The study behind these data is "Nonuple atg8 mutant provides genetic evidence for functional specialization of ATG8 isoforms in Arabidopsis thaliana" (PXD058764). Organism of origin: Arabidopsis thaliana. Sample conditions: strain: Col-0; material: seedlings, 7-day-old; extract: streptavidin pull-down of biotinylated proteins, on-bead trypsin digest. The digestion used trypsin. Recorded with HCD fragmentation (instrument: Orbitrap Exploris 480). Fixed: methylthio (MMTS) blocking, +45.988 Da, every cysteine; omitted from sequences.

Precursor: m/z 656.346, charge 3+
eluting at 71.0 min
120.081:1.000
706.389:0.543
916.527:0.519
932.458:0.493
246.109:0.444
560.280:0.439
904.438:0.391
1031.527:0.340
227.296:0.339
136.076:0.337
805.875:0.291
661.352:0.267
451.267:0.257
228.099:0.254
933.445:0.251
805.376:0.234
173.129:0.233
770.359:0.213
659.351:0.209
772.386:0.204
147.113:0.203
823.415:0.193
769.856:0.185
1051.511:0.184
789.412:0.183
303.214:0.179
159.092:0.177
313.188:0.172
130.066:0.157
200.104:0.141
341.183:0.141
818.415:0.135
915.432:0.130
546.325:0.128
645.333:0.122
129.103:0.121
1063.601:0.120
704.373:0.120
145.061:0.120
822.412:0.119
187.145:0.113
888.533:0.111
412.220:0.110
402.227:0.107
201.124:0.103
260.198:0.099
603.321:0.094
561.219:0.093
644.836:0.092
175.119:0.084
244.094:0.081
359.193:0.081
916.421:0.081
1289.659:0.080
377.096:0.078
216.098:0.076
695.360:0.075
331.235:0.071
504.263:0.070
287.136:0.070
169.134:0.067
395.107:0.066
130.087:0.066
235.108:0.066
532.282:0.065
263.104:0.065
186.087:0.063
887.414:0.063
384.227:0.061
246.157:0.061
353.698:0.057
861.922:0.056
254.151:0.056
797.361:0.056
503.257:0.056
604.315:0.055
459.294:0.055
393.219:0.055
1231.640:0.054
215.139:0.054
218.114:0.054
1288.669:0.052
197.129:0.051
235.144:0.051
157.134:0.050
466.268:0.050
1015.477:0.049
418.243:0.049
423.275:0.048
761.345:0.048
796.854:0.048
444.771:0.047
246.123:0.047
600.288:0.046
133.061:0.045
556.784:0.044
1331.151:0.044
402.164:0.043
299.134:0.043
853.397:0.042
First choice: TVLHPTGPLFDQDSQALK, 99%
PTMs: none | Elemental formula: C88H139N23O28 | Calculated monoisotopic mass: 1966.0160 Da | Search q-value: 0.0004 | Measured neutral mass: 1966.016 Da | Residues whose order the peaks leave open: T1-V2, L3-H4, P5-G7
Identified fragments:
120.081  Imm-F
129.103  y1-H2O+
130.087  y1-NH3+
147.113  y1+
173.129  a2+
201.124  b2+
260.198  y2+
287.136  int(SQA)
313.188  int(QAL)
331.235  y3+
353.698  b7++
393.219  b8-H2O++
402.164  int(DSQA)
402.227  b8++
423.275  a4+
451.267  b4+
459.294  y4+
466.268  int(PTGPL)
546.325  y5+
644.836  b12-H2O++
645.333  b12-NH3++
661.352  y6+
706.389  b7+
772.386  y7-NH3+
789.412  y7+
818.415  y15-H2O++
887.414  y8-NH3+
888.533  a9+
904.438  y8+
916.527  b9+
1051.511  y9+
1063.601  b10+
1288.669  b12-H2O+
1289.659  b12-NH3+